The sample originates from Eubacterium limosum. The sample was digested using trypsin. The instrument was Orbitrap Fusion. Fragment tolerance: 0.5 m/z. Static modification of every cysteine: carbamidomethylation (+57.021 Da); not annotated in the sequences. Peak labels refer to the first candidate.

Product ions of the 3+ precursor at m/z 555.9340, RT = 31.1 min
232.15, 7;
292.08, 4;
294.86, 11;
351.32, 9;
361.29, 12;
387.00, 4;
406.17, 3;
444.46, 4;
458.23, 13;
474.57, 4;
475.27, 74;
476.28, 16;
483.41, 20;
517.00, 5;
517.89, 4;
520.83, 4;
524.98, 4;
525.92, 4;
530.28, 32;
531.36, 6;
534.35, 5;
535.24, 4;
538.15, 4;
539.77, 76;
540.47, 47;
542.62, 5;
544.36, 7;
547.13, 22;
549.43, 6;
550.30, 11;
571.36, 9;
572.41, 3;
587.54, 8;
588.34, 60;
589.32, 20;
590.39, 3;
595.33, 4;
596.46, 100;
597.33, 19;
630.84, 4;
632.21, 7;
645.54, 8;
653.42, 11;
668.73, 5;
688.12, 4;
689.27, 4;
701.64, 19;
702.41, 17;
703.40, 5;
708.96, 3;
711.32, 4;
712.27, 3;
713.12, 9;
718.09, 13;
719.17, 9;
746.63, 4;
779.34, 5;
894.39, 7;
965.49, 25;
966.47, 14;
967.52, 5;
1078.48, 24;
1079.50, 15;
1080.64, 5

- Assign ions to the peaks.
  y2 232.15
y3 361.29
y4 475.27
y5 588.34
y5 2+ 294.86
y6 701.64
y6 2+ 351.32
y7 2+ 387.00
y8 2+ 444.46
y11 2+ 630.84
y12 2+ 688.12
b3 406.17
b5 632.21
b6 779.34
b7 894.39
b8 965.49
b8 2+ 483.41
b9 1078.48
b9 2+ 539.77
b10 2+ 596.46
b11 2+ 653.42
b12 2+ 718.09
y4-NH3 458.23
y5-NH3 571.36
b12-H2O 2+ 708.96
parent-H2O 3+ 550.30
y4 isotope 476.28
y5-NH3 isotope 572.41
y5 isotope 589.32
b8 isotope 966.47
b9 isotope 1079.50

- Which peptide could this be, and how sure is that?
  YQNPEFDALLNEGR
Posterior probability: 99%

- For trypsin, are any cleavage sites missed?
  It has none.

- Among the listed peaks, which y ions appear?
  y2, y3, y4, y5, y6, y7, y8, y11 and y12.